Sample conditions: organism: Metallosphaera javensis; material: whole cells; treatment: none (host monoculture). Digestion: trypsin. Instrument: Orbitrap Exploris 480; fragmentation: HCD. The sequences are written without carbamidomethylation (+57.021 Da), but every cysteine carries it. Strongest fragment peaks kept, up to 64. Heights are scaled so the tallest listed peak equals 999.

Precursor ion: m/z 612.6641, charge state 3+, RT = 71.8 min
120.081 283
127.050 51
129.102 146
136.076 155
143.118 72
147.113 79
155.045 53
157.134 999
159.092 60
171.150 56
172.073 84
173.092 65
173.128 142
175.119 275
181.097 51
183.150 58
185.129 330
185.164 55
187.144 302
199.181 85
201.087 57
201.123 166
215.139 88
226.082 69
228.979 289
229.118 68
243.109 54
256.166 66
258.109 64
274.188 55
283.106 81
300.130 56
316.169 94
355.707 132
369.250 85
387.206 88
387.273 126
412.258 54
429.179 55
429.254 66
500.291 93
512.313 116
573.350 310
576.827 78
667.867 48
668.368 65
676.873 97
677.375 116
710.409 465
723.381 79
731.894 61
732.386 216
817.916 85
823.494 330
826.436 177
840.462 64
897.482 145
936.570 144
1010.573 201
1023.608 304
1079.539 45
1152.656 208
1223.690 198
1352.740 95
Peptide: ALGNQQ[+0.9840]AESILHWLVR
Match probability: 80%
Lower-ranked matches: ALGN[+0.9840]QQAESILHWLVR (confidence 10%); ALGNQ[+0.9840]QAESILHWLVR (confidence 5%)
Localization is not certain.
Interpreted peaks (best match):
ion	m/z
a2	157.134
immonium W	159.092
internal GN	172.073
internal Q[+0.9840]A-28	173.092
internal SI-28	173.128
y1	175.119
b2	185.129
internal Q[+0.9840]A	201.087
internal SI	201.123
internal NQ	243.109
internal QQ[+0.9840]	258.109
y2	274.188
internal GNQ	300.130
y5^2	355.707
y3	387.273
y6^2	412.258
y8^2	512.313
y4	573.350
y9^2	576.827
y11-18^2	667.867
y11-17^2	668.368
y11^2	676.873
y11^2 iso1	677.375
y5	710.409
y12-18^2	731.894
y12-17^2	732.386
y14-17^2	817.916
y6	823.494
y14^2	826.436
y7	936.570
y8	1023.608
y9	1152.656
y10	1223.690
y11	1352.740